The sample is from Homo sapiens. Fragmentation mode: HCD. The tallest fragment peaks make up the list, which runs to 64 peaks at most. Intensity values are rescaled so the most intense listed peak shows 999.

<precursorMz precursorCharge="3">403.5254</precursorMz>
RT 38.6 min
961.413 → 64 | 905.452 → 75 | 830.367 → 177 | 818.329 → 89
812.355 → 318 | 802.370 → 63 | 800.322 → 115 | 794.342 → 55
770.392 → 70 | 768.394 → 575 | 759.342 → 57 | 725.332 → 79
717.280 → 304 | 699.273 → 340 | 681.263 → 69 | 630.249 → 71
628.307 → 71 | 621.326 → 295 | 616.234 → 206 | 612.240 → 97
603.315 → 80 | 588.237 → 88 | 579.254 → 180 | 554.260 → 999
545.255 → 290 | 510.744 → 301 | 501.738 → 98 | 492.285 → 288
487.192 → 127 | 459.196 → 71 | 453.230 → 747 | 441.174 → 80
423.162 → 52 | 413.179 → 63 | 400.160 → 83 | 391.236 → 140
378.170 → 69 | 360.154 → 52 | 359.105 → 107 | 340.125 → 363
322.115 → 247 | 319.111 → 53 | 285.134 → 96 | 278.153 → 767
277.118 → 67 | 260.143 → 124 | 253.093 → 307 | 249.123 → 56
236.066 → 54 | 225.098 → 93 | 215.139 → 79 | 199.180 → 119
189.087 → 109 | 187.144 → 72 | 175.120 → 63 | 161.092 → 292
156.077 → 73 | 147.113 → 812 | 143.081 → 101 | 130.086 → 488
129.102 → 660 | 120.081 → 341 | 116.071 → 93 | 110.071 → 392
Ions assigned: 147.11 y1, 278.15 y2, 391.24 y3, 492.29 y4, 621.33 y5, 768.39 y6, 905.45 y7, 453.23 y7²⁺, 510.74 y8²⁺, 554.26 y9²⁺, 189.09 b2, 441.17 b4, 588.24 b5, 717.28 b6, 818.33 b7, 129.10 y1-H2O, 130.09 y1-NH3, 260.14 y2-H2O, 603.32 y5-H2O, 501.74 y8-H2O²⁺, 545.26 y9-H2O²⁺, 423.16 b4-H2O, 699.27 b6-H2O, 800.32 b7-H2O, 161.09 a2, 413.18 a4, 187.14 TI-CO internal, 215.14 TI internal, 225.10 DH-CO internal, 249.12 FE-CO internal, 253.09 DH internal, 277.12 FE internal, 285.13 HF internal, 322.12 SDH-H2O internal, 340.13 SDH internal, 400.16 DHF internal, 487.19 SDHF internal, 110.07 H immonium, 120.08 F immonium
Peptide call: TSDHFETIMK - 99%
Mods: none | Molecular formula: C52H81N13O18S | Monoisotopic mass: 1207.5543 Da | Precursor error: +0.0 ppm | Measured neutral mass: 1207.554 Da | Order taken from the database: none